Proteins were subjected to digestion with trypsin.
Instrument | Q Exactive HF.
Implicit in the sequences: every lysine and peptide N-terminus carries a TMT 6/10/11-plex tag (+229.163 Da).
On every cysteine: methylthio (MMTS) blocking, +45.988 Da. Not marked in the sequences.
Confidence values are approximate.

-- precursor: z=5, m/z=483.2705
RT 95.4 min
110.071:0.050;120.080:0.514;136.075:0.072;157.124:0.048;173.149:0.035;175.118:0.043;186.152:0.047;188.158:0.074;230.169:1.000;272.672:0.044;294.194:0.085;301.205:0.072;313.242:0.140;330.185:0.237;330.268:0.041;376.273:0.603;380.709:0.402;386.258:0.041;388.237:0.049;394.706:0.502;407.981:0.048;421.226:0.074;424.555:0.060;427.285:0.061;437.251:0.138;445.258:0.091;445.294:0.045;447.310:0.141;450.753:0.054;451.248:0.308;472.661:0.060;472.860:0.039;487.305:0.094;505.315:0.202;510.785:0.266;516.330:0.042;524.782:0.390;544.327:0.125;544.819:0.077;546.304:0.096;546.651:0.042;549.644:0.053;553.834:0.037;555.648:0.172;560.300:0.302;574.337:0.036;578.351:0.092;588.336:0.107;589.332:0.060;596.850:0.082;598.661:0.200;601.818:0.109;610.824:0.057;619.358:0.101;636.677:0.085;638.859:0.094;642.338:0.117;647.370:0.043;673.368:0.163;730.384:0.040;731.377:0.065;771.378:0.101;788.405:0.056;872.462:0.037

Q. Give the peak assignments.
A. y1 376.273 | y2 505.315 | y3 619.358 | y6^2 596.850 | y7^2 647.370 | b1 301.205 | b2 388.237 | b3^2 272.672 | b4^2 330.185 | b5 788.405 | b5^2 394.706 | b6^2 451.248 | b7^2 524.782 | b8^2 560.300 | b9^2 610.824 | b11^3 555.648 | b12^3 598.661 | b13^3 636.677 | y2-18 487.305 | y4-18 730.384 | y4-17 731.377 | y5-18^2 544.327 | y5-17^2 544.819 | y6-17^2 588.336 | y7-17^2 638.859 | b4-17 642.338 | b5-17 771.378 | b9-18^2 601.818 | int SK-18 427.285 | int SK 445.294 | int SKE 574.337 | immonium F 120.080 | cleaved tag 230.169

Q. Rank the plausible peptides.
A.
- ASRDEIFATSKENEK (confidence 99%)

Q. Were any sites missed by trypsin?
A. 2 found, after R3 and K11.

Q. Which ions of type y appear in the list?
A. y1, y2, y3, y6 and y7.

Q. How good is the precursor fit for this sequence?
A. We calculate m/z 483.2726, so the error is -4.3 ppm.

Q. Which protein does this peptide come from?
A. Myosin-11 (Myh11, O08638, Mus musculus), residues 1666 to 1680 (shared; other genes: 1).